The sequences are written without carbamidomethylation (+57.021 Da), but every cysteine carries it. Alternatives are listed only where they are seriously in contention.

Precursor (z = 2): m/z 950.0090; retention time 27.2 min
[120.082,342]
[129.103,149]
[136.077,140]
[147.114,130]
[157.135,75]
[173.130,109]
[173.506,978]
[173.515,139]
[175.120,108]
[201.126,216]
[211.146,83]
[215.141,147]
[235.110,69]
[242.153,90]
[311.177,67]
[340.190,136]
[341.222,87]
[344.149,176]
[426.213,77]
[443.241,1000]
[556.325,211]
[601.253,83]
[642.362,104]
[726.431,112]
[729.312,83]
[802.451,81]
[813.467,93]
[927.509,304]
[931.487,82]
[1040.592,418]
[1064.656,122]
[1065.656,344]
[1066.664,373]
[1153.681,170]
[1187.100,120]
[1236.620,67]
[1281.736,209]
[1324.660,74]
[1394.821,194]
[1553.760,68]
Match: MMNGALQILNSGIIPGNR
Confidence: 99%
Mods: none
Theoretical neutral mass: 1897.9866 Da
Precursor error: +8.9 ppm
Cleavages seen: 10 of 17
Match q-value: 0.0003
Taxon: Saccharomyces cerevisiae
Precursor neutral mass: 1898.003 Da
Peptide ends: one end was not made by the enzyme
Ion assignments: 175.12 [y1], 443.24 [y4], 556.33 [y5], 726.43 [y7], 813.47 [y8], 927.51 [y9], 1040.59 [y10], 1153.68 [y11], 1281.74 [y12], 1394.82 [y13], 426.21 [y4-NH3], 601.25 [b6-NH3], 729.31 [b7-NH3], 211.15 [int IP], 242.15 [int LQ], 341.22 [int ILN]

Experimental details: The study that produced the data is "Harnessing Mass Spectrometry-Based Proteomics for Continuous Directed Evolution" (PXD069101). Origin (species): Saccharomyces cerevisiae. Experimental condition: method: nano C18 LC, Orbitrap Fusion DDA, label-free. enzyme=trypsin. Method used for fragmentation: HCD.